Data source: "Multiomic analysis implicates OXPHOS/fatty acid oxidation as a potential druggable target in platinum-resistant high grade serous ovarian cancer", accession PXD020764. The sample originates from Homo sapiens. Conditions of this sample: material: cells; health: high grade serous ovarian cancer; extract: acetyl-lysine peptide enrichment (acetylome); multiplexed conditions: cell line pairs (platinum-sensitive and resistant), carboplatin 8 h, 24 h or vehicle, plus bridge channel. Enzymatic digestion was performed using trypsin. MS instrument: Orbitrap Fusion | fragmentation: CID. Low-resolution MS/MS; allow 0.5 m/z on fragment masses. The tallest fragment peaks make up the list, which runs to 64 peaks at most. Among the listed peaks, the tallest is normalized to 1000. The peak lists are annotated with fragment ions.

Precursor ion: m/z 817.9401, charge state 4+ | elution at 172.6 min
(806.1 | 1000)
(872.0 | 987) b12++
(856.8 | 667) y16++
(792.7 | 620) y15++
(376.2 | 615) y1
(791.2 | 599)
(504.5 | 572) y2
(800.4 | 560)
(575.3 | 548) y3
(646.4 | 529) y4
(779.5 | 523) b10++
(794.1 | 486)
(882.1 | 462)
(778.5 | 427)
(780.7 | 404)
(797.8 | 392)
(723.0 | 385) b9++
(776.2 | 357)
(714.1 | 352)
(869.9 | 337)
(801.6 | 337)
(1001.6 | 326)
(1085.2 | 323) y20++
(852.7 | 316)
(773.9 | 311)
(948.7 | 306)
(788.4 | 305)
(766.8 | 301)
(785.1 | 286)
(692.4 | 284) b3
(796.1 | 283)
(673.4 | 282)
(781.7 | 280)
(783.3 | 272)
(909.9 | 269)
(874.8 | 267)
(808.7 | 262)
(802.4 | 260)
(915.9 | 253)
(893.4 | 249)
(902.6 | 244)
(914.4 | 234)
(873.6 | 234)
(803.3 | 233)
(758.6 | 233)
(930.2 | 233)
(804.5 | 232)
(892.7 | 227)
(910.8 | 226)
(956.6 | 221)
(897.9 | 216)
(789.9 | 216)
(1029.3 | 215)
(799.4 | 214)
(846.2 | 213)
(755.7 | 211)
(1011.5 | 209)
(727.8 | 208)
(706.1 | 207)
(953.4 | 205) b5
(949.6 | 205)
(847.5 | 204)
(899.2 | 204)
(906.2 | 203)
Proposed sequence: [TMT6plex]-EK[Acetyl]YC[Carbamidomethyl]TFNDDIQGTAAVALAGLLAAQK[TMT6plex] (prob. 90%)
PTMs: a TMT 6/10/11-plex tag on the N-terminus, acetylation on K2, carbamidomethylation on C4 and a TMT 6/10/11-plex tag on K26
Elemental formula: C139[13C]8H236N34[15N]2O45S
Precursor mass error: +3.0 ppm
Matched intensity: 29%
Protein: NAD-dependent malic enzyme, mitochondrial (ME2, P23368)
Protein's organism: Homo sapiens
Order not shown by the fragments: E1-Y3, C4-T5, N7-D9, T13-L22